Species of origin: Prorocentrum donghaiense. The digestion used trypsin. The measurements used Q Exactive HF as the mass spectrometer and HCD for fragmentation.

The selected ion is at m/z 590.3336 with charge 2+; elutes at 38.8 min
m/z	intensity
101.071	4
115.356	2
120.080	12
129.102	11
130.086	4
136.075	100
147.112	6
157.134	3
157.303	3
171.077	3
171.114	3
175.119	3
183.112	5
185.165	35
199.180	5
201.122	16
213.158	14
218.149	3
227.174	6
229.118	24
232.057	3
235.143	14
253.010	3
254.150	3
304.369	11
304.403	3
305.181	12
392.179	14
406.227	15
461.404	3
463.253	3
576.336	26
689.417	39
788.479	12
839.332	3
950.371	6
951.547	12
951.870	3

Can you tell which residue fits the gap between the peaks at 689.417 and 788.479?
The match is valine (V): gap 99.062, residue mass 99.068.

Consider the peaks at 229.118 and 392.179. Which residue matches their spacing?
Spacing 163.061 -> tyrosine (Y), residue mass 163.063.

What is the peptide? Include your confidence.
LDYVLGLTSAK
How sure: 0.99

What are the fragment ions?
m/z 136.075: imm Y
m/z 689.417: y7
m/z 185.165: internal VL-CO
m/z 576.336: y6
m/z 229.118: b2
m/z 201.122: a2
m/z 406.227: y4
m/z 392.179: b3
m/z 213.158: internal VL
m/z 788.479: y8
m/z 305.181: y3
m/z 951.547: y9
m/z 129.102: y1-H2O
m/z 147.112: y1
m/z 130.086: y1-NH3
m/z 171.114: internal LG
m/z 218.149: y2